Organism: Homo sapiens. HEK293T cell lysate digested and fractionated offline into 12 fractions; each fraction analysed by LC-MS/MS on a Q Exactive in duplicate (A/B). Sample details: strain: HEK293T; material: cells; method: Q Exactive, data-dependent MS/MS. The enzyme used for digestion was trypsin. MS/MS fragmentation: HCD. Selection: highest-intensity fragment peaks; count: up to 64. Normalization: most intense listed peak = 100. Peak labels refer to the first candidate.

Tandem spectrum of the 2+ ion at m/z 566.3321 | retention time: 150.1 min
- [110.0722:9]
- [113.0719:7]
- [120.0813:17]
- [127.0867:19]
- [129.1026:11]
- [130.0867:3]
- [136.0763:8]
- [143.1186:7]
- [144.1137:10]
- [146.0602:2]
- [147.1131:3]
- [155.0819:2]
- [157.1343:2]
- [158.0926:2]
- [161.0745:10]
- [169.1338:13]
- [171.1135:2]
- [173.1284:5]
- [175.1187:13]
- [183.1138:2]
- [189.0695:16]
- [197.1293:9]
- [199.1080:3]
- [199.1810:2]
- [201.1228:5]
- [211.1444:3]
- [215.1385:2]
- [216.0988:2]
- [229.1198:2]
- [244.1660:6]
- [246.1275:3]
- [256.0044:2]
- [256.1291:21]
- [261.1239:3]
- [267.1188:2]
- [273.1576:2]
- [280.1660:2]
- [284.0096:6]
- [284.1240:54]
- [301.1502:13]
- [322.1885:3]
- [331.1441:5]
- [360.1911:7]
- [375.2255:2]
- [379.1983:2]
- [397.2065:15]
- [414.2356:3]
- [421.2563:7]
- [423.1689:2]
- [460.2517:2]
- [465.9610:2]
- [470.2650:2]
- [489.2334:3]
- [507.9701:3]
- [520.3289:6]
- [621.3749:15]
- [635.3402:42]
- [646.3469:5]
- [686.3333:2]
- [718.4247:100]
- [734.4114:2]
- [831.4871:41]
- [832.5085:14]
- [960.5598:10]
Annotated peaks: 120.0813 F immonium; 144.1137 a1; 158.0926 y1-NH3; 171.1135 internal PT-CO; 173.1284 internal TV-CO; 175.1187 y1; 183.1138 internal TV-H2O; 199.1080 internal PT; 201.1228 internal TV; 211.1444 internal LP; 273.1576 a2; 284.1240 b2-NH3; 301.1502 b2; 322.1885 y2; 397.2065 b3-NH3; 414.2356 b3; 421.2563 y3; 470.2650 b8-H2O^2; 520.3289 y4; 621.3749 y5; 718.4247 y6; 960.5598 y8
Call: (carb)-KELPTVVFR (confident)
PTMs: carbamylation on the N-terminus | Molecular formula: C52H86N14O14 | Intensity explained: 48% | Bonds covered: 8 of 8 | From protein: Guanine nucleotide-binding protein-like 3 (GNL3, Q9BVP2) | Protein positions: 197-205 | Taxon: Homo sapiens | Observed mass: 1130.650 Da | Order not shown by the fragments: none